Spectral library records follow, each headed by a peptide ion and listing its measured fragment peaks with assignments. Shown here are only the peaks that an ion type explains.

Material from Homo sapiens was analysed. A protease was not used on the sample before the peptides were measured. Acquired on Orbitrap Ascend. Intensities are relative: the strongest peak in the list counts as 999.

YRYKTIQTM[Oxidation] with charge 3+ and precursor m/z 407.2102
136.076 999 immonium Y
203.103 160 y2-CH4SO
267.102 297 y2
303.146 503 b2-NH3
320.172 429 b2
347.688 133 b5-H2O²⁺
413.236 167 b6²⁺
455.244 128 a3
483.235 300 b3
518.781 167 b8-H2O²⁺
611.330 958 b4
694.370 184 b5-H2O
712.380 695 b5
825.465 123 b6
How sure: 99%

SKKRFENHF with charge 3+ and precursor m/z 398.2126
110.071 232 immonium H
112.087 28 immonium R-NH3
120.081 667 immonium F
166.087 225 y1
199.108 55 b2-NH3
216.134 57 b2
303.145 36 y2
425.204 41 y6²⁺
445.747 50 b7²⁺
480.245 49 y7-H2O²⁺
544.787 58 y8-NH3²⁺
561.316 30 internal KRFE
890.489 46 b7
960.469 240 y7-NH3
977.495 777 y7
999.549 999 a8
1010.520 227 b8-NH3
1027.542 476 b8
1088.563 103 y8-NH3
1105.590 97 y8
1192.620 935 p
How sure: 99%